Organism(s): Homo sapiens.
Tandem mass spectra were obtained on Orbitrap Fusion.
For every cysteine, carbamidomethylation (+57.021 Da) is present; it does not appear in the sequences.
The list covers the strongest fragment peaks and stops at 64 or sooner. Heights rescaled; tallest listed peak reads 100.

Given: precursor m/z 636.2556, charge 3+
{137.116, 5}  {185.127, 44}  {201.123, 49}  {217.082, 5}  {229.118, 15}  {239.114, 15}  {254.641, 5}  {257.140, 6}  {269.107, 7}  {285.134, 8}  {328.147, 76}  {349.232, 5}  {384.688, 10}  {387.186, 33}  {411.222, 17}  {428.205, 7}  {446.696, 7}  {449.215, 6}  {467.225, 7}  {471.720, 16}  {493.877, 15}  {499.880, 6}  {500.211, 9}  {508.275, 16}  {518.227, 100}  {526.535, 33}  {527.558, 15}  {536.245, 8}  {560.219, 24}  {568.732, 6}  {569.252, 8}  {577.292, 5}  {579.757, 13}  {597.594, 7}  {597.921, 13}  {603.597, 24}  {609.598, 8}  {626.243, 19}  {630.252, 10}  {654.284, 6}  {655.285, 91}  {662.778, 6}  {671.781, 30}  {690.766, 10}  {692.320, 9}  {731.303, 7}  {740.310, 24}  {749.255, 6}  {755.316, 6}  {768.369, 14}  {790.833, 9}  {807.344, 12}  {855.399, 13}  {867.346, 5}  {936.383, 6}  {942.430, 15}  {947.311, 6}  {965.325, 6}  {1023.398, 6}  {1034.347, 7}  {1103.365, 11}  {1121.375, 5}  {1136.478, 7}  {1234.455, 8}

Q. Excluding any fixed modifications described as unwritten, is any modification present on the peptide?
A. Yes. To be listed: phosphorylation on S5 and a heavy SILAC label on R16.

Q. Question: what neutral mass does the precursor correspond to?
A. The expression (m/z − 1.00728) × 3 evaluates to 1905.745 Da.

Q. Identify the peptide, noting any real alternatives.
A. DLTHS(+79.97)DSESSLHMSDR(+10.01) (prob. 98%)

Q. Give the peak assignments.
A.
185.127: y1
201.123: a2
217.082: internal-SE
229.118: b2
239.114: internal-TH
269.107: internal-HM
328.147: y5^2+
384.688: y6^2+
387.186: y3
428.205: y7^2+
449.215: b4-H2O
467.225: b4
471.720: y8^2+
500.211: y4-H2O
518.227: y4
526.535: y13^3+
536.245: y9^2+
560.219: y14^3+
579.757: y10^2+
597.921: y15^3+
603.597: p-H3PO4^3+
630.252: p-H2O^3+
655.285: y5
671.781: y12-H3PO4^2+
740.310: y13-H3PO4^2+
749.255: b6
755.316: b14-H3PO4^2+
768.369: y6
790.833: y14-H3PO4^2+
855.399: y7
867.346: b8-H3PO4
942.430: y8
947.311: b8-H2O
965.325: b8
1034.347: b9-H2O
1121.375: b10-H2O
1234.455: b11-H2O